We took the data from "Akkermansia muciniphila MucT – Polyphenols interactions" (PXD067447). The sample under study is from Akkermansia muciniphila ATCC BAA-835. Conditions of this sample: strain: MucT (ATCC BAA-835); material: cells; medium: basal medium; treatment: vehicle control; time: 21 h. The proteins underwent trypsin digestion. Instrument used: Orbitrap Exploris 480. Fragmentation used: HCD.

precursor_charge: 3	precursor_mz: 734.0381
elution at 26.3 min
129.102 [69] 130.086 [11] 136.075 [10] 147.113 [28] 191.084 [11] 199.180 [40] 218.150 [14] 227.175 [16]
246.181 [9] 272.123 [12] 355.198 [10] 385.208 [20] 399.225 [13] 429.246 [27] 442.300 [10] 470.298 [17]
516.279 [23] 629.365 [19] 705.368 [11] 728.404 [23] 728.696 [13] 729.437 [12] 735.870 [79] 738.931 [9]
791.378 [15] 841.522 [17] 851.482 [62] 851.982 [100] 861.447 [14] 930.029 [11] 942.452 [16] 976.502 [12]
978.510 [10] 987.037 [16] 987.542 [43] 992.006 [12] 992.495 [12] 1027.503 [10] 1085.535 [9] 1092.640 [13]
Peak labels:
147.113,y1
218.150,y2
791.378,y7
976.502,y9
705.368,b12(2+)
942.452,b16(2+)
1027.503,b18(2+)
129.102,y1-H2O
130.086,y1-NH3
191.084,a2
Rank 1: SMFDRVKVNFGKTEEDVAK, probable, 90%
Mods: none | Mass error: -3.1 ppm | Bonds covered: 5 of 18 | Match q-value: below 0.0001 | Protein: Glycosyl hydrolase (Amuc_1120, B2UR61) | Protein positions: 304-322 | Species: Akkermansia muciniphila | Precursor neutral mass: 2199.092 Da | Order taken from the database: S1-F10, G11-K12, T13-D16
Probably co-isolated: LLDGVPEKSGAYKLVISPQGK (3+), giving b2 227.175, b4 399.225, y4 429.246, y5 516.279, y6 629.365